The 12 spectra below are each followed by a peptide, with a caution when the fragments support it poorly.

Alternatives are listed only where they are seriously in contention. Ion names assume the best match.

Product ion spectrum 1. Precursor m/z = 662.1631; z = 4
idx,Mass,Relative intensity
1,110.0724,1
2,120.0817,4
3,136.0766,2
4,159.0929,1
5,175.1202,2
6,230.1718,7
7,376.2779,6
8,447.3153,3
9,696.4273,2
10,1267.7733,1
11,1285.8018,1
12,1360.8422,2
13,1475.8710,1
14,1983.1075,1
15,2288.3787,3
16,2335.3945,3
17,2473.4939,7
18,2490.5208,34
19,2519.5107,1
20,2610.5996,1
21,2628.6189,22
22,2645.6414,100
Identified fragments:
376.28: y1 +K(+229.16)
447.32: y2 +A
1360.84: y10
1475.87: y11 +D
1285.80: b7
2645.64: precursor
230.17: cleaved tag
Best match: (+229.16)-K(+229.16)ISNIRDLLPVLEQVAK(+229.16) with a sodium ion in place of a proton (+21.982 Da); the site is not settled, toss-up

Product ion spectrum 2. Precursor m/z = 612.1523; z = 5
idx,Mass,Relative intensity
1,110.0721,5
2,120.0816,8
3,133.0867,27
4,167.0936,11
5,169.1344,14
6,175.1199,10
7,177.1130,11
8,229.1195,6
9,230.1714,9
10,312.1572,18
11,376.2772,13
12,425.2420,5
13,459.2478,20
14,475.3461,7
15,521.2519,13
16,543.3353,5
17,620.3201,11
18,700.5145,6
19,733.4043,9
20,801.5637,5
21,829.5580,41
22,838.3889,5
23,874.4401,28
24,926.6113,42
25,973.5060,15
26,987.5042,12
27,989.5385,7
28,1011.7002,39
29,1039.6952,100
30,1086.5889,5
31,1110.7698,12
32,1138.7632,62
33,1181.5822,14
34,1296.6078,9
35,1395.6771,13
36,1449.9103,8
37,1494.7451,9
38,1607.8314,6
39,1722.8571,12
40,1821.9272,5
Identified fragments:
175.12: y1 +R
459.25: y3 +HF
987.50: y8
1181.58: y9 +H(+57.02)
1296.61: y10 +D
1395.68: y11 +V
1494.75: y12 +V
1607.83: y13 +L
1722.86: y14 +D
1821.93: y15 +V
700.51: b2 +(+229.16)-K(+229.16)I
829.56: b3 +E
926.61: b4 +P
1039.70: b5 +L
1138.76: b6 +V
1449.91: b9 +PVD
801.56: a3
1011.70: a5
1110.77: a6
229.12: int. DL
312.16: int. PVD
425.24: int. PVDL
110.07: immonium H
120.08: immonium F
230.17: cleaved tag
Best match: (+229.16)-K(+229.16)IEPLVPVDLVVDH(+57.02)SVQVDHFR, very likely
Monoisotopic mass: 3055.7224 Da; Mass error: +0.9 ppm; Bonds covered: 15 of 21

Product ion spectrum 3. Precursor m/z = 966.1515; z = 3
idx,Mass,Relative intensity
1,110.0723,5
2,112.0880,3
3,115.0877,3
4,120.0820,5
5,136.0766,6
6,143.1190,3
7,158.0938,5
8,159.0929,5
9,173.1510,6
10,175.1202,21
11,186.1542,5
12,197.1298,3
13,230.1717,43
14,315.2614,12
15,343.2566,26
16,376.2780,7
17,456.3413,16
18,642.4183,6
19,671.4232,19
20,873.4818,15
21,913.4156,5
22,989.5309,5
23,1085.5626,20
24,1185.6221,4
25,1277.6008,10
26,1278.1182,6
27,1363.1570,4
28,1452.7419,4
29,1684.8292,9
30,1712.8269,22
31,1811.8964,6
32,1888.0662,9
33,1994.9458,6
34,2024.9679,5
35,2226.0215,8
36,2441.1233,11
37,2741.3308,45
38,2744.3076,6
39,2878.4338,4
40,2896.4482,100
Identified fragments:
175.12: y1 +R
671.42: y7
873.48: y9 +SD
1085.56: y11 +PD
1994.95: y20
2441.12: y23 +WME
1277.60: y24^2 +I
343.26: b1 +(+229.16)-L
456.34: b2 +I
642.42: b3 +W
989.53: b6 +MES
1712.83: b13
1811.90: b14 +V
2226.02: b18
158.09: y1-17
315.26: a1
1684.83: a13
2896.45: precursor
197.13: int. VP
112.09: immonium R-17
159.09: immonium W
230.17: cleaved tag
Best match: (+229.16)-LIWMESPGSVTMEVPDSDAIVAAAR with a sodium ion in place of a proton (+21.982 Da); the site is not settled, toss-up

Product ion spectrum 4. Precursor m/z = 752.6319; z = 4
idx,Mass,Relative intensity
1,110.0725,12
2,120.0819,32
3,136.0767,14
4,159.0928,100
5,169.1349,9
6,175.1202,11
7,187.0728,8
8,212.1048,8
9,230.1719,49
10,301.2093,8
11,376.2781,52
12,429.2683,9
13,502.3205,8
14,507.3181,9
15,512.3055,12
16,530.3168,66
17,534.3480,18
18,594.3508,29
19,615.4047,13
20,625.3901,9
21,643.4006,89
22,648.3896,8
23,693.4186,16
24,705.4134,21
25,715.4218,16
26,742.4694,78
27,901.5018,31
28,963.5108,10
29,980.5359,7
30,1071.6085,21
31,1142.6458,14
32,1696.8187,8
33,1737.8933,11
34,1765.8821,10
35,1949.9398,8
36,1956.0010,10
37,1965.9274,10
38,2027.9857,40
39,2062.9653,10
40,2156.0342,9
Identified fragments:
376.28: y1 +K(+229.16)
534.35: y3 +GT
648.39: y4 +N
705.41: y5 +G
980.54: y7 +QF
1965.93: y16
301.21: b1 +(+229.16)-A
429.27: b3 +AG
530.32: b4 +T
643.40: b5 +I
742.47: b6 +V
1765.88: b15
2027.99: b17 +FD
2156.03: b18 +Q
963.51: y7-17
2062.97: y17-17
512.31: b4-18
625.39: b5-18
502.32: a4
615.40: a5
1737.89: a15
120.08: immonium F
159.09: immonium W
230.17: cleaved tag
Best match: (+229.16)-AAGTIVWNGPVGVFEFDQFGNGTK(+229.16) with a calcium ion in place of two protons (+37.947 Da) (unlocalised), very likely

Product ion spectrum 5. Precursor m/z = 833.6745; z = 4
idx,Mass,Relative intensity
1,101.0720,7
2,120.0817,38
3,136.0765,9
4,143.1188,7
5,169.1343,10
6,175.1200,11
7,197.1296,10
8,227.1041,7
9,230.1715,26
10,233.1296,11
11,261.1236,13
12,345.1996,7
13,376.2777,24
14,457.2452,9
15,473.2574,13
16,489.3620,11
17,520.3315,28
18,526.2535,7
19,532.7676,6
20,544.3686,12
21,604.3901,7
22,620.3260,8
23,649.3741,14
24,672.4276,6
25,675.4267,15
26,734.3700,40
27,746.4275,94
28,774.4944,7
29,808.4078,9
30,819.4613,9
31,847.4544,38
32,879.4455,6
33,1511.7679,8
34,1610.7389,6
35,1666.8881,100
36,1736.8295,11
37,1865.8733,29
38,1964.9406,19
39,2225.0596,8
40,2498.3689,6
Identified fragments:
376.28: y1 +K(+229.16)
520.33: y3 +GS
649.37: y4 +E
746.43: y5 +P
345.20: b1 +(+229.16)-D
473.26: b2 +Q
620.33: b3 +F
734.37: b4 +N
847.45: b5 +L
1736.83: b13
1865.87: b14 +E
1964.94: b15 +V
2225.06: b17 +PY
819.46: a5
169.13: int. PV-28
197.13: int. PV
227.10: int. PE
233.13: int. PY-28
261.12: int. PY
101.07: immonium Q
120.08: immonium F
136.08: immonium Y
230.17: cleaved tag
Best match: (+229.16)-DQFNLPVADDQLEEVPYITFPEGSK(+229.16) and a sodium ion in place of a proton (+21.982 Da), position not fixed by the fragments, toss-up; or (+229.16)-DQFNIPVADDQLEEVPYITFPEGSK(+229.16) + a sodium ion in place of a proton (+21.982 Da) (site open), long shot
The sequence fits with Ile and with Leu.

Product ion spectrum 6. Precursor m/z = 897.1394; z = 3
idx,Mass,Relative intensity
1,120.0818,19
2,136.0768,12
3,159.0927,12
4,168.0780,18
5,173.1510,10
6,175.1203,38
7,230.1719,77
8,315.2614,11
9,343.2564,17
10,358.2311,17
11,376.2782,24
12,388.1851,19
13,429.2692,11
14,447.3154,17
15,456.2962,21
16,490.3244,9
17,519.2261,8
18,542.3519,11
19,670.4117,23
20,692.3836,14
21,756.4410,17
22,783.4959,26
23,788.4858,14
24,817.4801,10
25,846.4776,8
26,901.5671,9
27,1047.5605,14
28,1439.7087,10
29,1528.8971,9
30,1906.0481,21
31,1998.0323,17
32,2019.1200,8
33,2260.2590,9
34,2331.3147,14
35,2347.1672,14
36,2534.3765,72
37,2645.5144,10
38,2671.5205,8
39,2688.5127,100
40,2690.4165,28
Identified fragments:
376.28: y1 +K(+229.16)
1439.71: y13
1998.03: y19
2347.17: y22 +FSD
343.26: b1 +(+229.16)-L
490.32: b2 +F
692.38: b4 +SD
315.26: a1
120.08: immonium F
230.17: cleaved tag
Best match: (+229.16)-LFSDAGFAVISGGGPGIMEAANK(+229.16) + a sodium ion in place of a proton (+21.982 Da) (site open), long shot

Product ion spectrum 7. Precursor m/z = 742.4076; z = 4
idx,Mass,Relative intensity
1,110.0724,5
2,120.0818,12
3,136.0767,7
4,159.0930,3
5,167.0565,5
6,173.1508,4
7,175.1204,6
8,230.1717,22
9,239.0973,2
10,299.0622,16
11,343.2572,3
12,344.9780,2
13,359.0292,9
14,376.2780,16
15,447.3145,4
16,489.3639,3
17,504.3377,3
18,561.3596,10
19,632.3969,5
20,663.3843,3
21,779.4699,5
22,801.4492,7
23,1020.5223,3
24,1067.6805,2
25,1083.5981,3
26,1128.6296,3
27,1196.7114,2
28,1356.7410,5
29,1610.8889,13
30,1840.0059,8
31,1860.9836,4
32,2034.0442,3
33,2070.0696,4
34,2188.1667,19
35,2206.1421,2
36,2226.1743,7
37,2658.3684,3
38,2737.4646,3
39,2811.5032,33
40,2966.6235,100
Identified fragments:
376.28: y1 +K(+229.16)
447.31: y2 +A
504.34: y3 +G
561.36: y4 +G
632.40: y5 +A
779.47: y6 +F
1356.74: y11
343.26: b1 +(+229.16)-L
1067.68: b5
1196.71: b6 +E
663.38: b7^2 +E
1610.89: b10 +GLD
1860.98: b12 +VE(+21.98)
2188.17: b15 +IVD
2966.62: precursor
120.08: immonium F
136.08: immonium Y
230.17: cleaved tag
Best match: (+229.16)-LGYFK(+229.16)EEGLDVEIVDFAGGAK(+229.16) with a sodium ion in place of a proton (+21.982 Da) (unlocalised), very likely

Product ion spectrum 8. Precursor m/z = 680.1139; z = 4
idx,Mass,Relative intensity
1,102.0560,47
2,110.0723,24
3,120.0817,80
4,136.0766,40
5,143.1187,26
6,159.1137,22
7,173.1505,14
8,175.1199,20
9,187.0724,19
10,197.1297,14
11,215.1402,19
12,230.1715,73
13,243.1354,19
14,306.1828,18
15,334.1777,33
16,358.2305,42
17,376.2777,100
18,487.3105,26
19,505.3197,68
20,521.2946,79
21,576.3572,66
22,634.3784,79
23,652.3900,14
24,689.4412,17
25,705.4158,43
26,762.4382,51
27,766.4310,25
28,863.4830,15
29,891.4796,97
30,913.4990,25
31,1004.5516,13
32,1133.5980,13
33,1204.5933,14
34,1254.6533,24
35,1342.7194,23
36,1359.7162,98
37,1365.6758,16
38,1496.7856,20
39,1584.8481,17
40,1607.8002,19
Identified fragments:
376.28: y1 +K(+229.16)
505.32: y2 +E
576.36: y3 +A
689.44: y4 +L
1584.85: y12
358.23: b1 +(+229.16)-Q
521.29: b2 +Y
634.38: b3 +L
705.42: b4 +A
762.44: b5 +G
891.48: b6 +E
1133.60: b8 +LE
487.31: y2-18
863.48: a6
187.07: int. GE
197.13: int. TL-18
215.14: int. TL
243.14: int. EL
102.06: immonium E
120.08: immonium F
136.08: immonium Y
230.17: cleaved tag
Best match: (+229.16)-QYLAGELELEFTPQGTLAEK(+229.16) with a sodium ion in place of a proton (+21.982 Da) (unlocalised), very likely

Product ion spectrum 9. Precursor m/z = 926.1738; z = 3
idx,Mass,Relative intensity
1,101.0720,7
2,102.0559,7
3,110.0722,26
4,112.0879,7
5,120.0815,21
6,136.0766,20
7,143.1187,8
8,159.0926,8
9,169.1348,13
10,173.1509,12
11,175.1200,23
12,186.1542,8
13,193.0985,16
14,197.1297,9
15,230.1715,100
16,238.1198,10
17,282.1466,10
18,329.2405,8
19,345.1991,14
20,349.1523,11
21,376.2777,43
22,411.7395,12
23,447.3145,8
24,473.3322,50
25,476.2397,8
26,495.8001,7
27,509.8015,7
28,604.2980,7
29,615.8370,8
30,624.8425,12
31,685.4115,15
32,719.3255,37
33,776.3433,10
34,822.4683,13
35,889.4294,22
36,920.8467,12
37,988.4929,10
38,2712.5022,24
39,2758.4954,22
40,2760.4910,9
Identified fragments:
376.28: y1 +K(+229.16)
473.33: y2 +P
345.20: b1 +(+229.16)-D
476.24: b2 +M
604.30: b3 +Q
719.33: b4 +N(+0.98)
776.34: b5 +G
889.43: b6 +I
988.49: b7 +V
101.07: immonium Q
102.06: immonium E
230.17: cleaved tag
Best match: (+229.16)-DMQN(+0.98)GIVLAIEDMNATK(+229.16)PK(+229.16), near certain
Monoisotopic mass: 2775.5119 Da; Mass error: -4.4 ppm; Bonds covered: 9 of 18

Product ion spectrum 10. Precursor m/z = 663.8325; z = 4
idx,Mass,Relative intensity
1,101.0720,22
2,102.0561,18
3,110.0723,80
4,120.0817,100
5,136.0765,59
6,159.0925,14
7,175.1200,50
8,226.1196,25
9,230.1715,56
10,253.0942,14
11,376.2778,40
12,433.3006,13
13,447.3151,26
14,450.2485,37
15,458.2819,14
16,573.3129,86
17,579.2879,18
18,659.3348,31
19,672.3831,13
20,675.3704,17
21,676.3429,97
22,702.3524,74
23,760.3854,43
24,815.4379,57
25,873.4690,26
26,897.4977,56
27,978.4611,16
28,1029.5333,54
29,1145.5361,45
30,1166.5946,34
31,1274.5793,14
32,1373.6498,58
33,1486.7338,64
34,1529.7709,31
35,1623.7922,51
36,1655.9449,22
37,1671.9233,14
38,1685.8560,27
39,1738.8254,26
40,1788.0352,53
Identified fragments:
175.12: y1 +R
450.25: y4 +FGA
579.29: y5 +E
676.34: y6 +P
1274.58: y11
1373.65: y12 +V
1486.73: y13 +L
1623.79: y14 +H
1738.83: y15 +D
458.28: b2 +(+229.16)-LD
573.31: b3 +D
702.35: b4 +E
815.44: b5 +L
1029.53: b7 +VD
1166.59: b8 +H
1529.77: b11 +LVE(+21.98)
1685.86: b13 +VG
659.33: precursor-18^4
226.12: int. QP
253.09: int. DH
101.07: immonium Q
102.06: immonium E
110.07: immonium H
120.08: immonium F
136.08: immonium Y
230.17: cleaved tag
Best match: (+229.16)-LDDELVDHLVEVGYQPEFGAR + a sodium ion in place of a proton (+21.982 Da) (site open), very likely

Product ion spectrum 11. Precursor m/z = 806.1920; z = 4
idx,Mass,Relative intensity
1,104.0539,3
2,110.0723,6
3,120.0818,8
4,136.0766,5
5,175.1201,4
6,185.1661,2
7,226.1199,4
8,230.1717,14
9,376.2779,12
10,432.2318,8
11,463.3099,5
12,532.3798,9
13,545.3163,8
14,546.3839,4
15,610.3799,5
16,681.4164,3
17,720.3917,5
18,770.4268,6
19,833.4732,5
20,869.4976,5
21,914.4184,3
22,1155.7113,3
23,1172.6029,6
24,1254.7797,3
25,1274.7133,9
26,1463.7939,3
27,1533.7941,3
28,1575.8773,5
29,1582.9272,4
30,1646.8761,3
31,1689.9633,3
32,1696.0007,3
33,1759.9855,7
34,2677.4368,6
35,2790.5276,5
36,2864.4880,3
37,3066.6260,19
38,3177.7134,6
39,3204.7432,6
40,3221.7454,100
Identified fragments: no ion series assigned
Best match: unidentified

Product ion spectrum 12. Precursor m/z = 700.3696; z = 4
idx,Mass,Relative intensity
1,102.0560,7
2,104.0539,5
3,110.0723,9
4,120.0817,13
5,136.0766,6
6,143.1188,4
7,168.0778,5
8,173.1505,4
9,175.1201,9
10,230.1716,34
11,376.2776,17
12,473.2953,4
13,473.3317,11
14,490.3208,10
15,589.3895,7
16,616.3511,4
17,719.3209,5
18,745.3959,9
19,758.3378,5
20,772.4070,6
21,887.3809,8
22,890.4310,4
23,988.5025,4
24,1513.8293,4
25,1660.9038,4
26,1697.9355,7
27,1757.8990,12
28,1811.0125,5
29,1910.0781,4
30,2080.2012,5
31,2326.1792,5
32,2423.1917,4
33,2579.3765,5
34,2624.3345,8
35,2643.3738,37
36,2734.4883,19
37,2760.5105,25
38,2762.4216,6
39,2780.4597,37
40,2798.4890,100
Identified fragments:
376.28: y1 +K(+229.16)
490.32: y2 +N
589.39: y3 +V
772.41: b5
1513.83: b11
2423.19: b19
473.30: y2-17
2798.49: precursor
102.06: immonium E
104.05: immonium M
230.17: cleaved tag
Best match: (+229.16)-VEGQELLVMREEDIMAVVNK(+229.16) plus a potassium ion in place of a proton (+37.956 Da), site not determined, toss-up

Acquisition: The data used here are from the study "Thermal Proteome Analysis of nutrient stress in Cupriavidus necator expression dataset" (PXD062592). Sampled organism(s): Cupriavidus necator H16. Cleavage enzyme: trypsin. Instrument for these spectra: Q Exactive. The software merged each recognised isotope cluster into one peak at charge 1.